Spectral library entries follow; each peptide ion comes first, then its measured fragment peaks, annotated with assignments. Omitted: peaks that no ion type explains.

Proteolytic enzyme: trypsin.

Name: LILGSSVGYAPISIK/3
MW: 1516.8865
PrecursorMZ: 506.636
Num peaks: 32
129.102 32 y1-H2O
130.086 18 y1-NH3
136.075 100 imm(Y)
143.118 9 internal LG-CO
147.112 28 y1
171.113 9 internal LG
173.128 18 internal IS-CO
183.149 27 internal PI-CO
193.097 24 internal GY-CO
199.180 57 a2
201.123 17 internal IS
207.113 12 internal YA-CO
211.143 18 internal PI
221.091 12 internal GY
227.175 29 b2
235.107 8 internal YA
240.134 9 internal LGS-H2O
258.144 8 internal LGS
260.197 7 y2
279.186 24 y5++
280.165 11 internal PIS-H2O
282.180 6 internal API
284.196 8 internal ILG
298.175 17 internal PIS
340.259 6 b3
347.228 27 y3
411.259 6 internal PISI
460.310 9 y4
557.364 86 y5
628.400 46 y6
791.466 13 y7
848.484 46 y8
Assignment confidence: very strong